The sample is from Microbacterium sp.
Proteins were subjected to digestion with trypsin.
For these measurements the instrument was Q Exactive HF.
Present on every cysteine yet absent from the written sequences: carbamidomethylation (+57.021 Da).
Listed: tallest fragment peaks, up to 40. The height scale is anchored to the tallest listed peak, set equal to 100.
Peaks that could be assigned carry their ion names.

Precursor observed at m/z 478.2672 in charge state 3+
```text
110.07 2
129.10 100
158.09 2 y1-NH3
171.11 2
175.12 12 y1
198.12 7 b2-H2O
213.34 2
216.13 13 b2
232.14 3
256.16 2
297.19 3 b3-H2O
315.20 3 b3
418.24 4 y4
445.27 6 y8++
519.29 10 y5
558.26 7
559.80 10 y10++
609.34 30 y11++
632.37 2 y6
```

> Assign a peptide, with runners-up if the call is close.
1. SKVNDRTITTAAR (99%)